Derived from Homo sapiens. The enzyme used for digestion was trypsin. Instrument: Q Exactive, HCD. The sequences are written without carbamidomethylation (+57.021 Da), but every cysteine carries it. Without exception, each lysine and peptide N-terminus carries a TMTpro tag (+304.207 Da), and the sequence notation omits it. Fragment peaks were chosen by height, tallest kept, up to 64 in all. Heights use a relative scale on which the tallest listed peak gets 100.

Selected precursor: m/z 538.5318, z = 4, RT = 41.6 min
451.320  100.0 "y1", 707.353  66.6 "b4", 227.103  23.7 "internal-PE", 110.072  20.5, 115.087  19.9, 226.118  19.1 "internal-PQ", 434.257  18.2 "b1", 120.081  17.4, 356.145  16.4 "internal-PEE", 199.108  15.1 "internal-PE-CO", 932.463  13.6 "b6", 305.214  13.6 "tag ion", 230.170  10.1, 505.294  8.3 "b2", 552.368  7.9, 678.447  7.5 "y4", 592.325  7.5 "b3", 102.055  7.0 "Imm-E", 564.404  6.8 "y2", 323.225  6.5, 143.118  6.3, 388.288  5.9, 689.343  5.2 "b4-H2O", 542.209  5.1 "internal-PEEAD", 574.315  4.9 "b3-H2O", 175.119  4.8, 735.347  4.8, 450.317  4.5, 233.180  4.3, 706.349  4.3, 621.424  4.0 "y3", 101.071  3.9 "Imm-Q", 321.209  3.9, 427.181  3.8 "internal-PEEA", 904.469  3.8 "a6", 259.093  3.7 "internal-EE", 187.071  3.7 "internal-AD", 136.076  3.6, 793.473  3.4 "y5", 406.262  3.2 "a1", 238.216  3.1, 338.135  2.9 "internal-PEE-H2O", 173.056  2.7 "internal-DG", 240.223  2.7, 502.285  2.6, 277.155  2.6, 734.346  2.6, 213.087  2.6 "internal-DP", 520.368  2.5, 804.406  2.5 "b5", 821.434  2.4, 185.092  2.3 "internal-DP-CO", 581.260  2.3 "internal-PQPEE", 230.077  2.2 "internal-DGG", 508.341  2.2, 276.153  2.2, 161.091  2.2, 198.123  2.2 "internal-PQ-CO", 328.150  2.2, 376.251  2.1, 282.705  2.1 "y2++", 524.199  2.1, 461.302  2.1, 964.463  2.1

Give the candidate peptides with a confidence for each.
EASDPQPEEADGGLK
Match confidence: firm
Could also be: none in contention